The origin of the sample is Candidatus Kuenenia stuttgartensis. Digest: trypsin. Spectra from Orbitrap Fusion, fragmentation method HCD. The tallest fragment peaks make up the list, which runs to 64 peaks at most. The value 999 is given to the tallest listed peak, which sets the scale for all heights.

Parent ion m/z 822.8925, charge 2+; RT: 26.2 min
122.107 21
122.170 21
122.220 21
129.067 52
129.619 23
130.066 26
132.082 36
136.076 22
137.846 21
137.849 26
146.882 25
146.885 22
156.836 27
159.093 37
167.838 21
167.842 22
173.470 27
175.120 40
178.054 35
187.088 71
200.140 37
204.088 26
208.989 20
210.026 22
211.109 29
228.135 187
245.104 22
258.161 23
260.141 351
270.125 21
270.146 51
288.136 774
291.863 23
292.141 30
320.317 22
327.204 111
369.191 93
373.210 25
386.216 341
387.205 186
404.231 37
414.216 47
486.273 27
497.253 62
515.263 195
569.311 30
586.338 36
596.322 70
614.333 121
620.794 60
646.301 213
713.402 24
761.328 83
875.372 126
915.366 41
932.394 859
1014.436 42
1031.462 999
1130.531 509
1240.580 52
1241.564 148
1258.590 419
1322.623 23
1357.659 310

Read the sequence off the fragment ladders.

The precursor ion at m/z 822.8925 carries charge 2+, so its neutral mass is 1643.770 Da.

The y ladder begins at 19.018 (water plus a proton) and is read from the C-terminus:
y1 175.120: +156.102 = R
y3 386.216: +211.096 = a gap consistent with N + P
y5 646.301: +260.085 = a gap consistent with E + M
y6 761.328: +115.027 = D
y7 875.372: +114.044 = N
y8 932.394: +57.022 = G
y9 1031.462: +99.068 = V
y11 1258.590: +227.128 = a gap consistent with A + R, or L/I + N, or Q + V
y12 1357.659: +99.069 = V
Spacing between the final y ion and MH+: 287.12 = a gap consistent with T + W

Series: b; read from: N-terminus; start: a proton (1.007):
b2 288.136: +287.129 = a gap consistent with M + R, or T + W
b3 387.205: +99.069 = V
b4 515.263: +128.058 = Q
b5 614.333: +99.070 = V
b6 713.402: +99.069 = V
b? 1130.531: +417.129 = a stretch that the mass alone does not identify

Given the precursor mass, the b ion at 1130.531 and the y ion at 646.301 break bonds that are 131.05 apart: M
Given the precursor mass, the b ion at 1130.531 and the y ion at 386.216 break bonds that are 129.04 apart: E

So far the sequence reads {287.129}VQVVGNDME{211.096}R, with masses in place of the unread parts.

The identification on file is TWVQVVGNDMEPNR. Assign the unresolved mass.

287.129: TW, 287.127 by calculation
211.096: PN, 211.096 by calculation
Its calculated mass is 1643.773 Da, and the precursor gives 1643.770.

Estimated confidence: 99%
Peak assignments:
159.093	W immonium
175.120	y1+
200.140	int VQ-CO
228.135	int VQ
260.141	a2+
270.125	b2-H2O+
288.136	b2+
327.204	int VQV
369.191	b3-H2O+
386.216	y3+
387.205	b3+
414.216	int WVQ
497.253	b4-H2O+
515.263	b4+
586.338	a5+
596.322	b5-H2O+
614.333	b5+
620.794	y11-H2O++
646.301	y5+
713.402	b6+
761.328	y6+
875.372	y7+
915.366	y8-NH3+
932.394	y8+
1014.436	y9-NH3+
1031.462	y9+
1130.531	b10+
1240.580	y11-H2O+
1241.564	b11-H2O+
1258.590	y11+
1357.659	y12+